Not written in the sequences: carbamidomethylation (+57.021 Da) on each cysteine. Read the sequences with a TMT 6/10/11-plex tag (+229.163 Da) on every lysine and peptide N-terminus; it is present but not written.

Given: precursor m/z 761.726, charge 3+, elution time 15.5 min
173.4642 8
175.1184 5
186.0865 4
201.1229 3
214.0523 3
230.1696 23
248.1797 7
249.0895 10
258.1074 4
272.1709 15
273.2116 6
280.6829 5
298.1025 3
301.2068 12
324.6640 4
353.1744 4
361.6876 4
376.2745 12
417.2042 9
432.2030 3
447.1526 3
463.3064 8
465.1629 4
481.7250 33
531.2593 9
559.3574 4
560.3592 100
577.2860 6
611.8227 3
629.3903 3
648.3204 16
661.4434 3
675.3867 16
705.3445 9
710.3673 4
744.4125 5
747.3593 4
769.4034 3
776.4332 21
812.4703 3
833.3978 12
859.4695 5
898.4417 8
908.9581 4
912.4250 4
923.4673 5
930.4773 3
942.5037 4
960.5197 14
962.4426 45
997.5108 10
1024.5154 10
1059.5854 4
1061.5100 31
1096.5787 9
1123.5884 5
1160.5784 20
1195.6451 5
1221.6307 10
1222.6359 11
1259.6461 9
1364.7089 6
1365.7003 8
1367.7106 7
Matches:
- AM(ox)EAGQEVVVTM(ox)TDPSK - confident, 99%
PTMs: oxidation on M2 and oxidation on M12
Chemical formula: C90[13C]8H165N21[15N]2O34S2
Theoretical neutral mass: 2282.1540 Da
Protein match: Serine-type endopeptidase-like protein (CTHT_0039850, G0S8P3)
Residues: 459-475
Protein's organism: Chaetomium thermophilum
Assigned peaks: y3 at 560.3592; b7 at 962.4426; b8 at 1061.5100; cleaved tag at 230.1696; y5 at 776.4332; b9 at 1160.5784; y4 at 675.3867; b4 at 648.3204; y3-NH3^2 at 272.1709; y7-CH4SO at 960.5197; b1 at 301.2068; y1 at 376.2745; b6 at 833.3978; y7 at 1024.5154; TM(ox) internal at 249.0895; b8-CH4SO at 997.5108; b5 at 705.3445; b9-CH4SO at 1096.5787; b10 at 1259.6461; y2 at 463.3064; b7-CH4SO at 898.4417; a1 at 273.2116; b3 at 577.2860; y6-CH4SO at 859.4695; b10-CH4SO at 1195.6451; y6 at 923.4673; y8 at 1123.5884; y3^2 at 280.6829; y8-CH4SO at 1059.5854; TM(ox)TD internal at 465.1629; GQ internal at 186.0865; QE internal at 258.1074; b6-CH4SO at 769.4034; VT internal at 201.1229

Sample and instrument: Organism(s): Thermochaetoides thermophila. Conditions of this sample: strain: CGMCC 3.17990; material: mycelium; medium: CCM medium; time: 3 days growth; temperature: 30, 50 and 55 °C mixed in one TMT set; fraction: 5. The digest was prepared with trypsin. Precursors were fragmented using HCD; instrument: Q Exactive Plus.